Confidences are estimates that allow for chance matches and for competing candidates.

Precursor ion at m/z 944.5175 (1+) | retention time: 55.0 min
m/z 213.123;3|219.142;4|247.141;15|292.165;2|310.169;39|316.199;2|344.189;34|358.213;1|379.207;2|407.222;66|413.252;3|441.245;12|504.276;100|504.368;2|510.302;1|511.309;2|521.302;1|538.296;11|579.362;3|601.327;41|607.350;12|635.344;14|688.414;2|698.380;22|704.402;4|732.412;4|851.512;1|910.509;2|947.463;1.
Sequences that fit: {"FVPPPPPPP": "99%"}
Elemental formula: C49H69N9O10; Mass error: -6.9 ppm; Taxon: Homo sapiens; Order not fixed by the main ion series: F1-V2
Peaks accounted for:
m/z 213.123;3 [y2]|219.142;4 [a2]|247.141;15 [b2]|292.165;2 [y3-H2O]|310.169;39 [y3]|316.199;2 [a3]|344.189;34 [b3]|358.213;1 [?]|379.207;2 [?]|407.222;66 [y4]|413.252;3 [a4]|441.245;12 [b4]|504.276;100 [y5]|504.368;2 [?]|510.302;1 [a5]|511.309;2 [?]|521.302;1 [?]|538.296;11 [b5]|579.362;3 [?]|601.327;41 [y6]|607.350;12 [a6]|635.344;14 [b6]|688.414;2 [?]|698.380;22 [y7]|704.402;4 [a7]|732.412;4 [b7]|851.512;1 [?]|910.509;2 [?]|947.463;1 [?].

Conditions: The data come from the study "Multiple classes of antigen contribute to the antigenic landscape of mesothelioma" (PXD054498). Sample origin: Homo sapiens. Sample conditions: material: pleural effusion cells; clinical group: epithelioid malignant pleural mesothelioma; extract: HLA class I peptides (W6/32 immunoprecipitation). The samples were not digested with a protease. Spectrometer: Bruker Daltonics timsTOF series.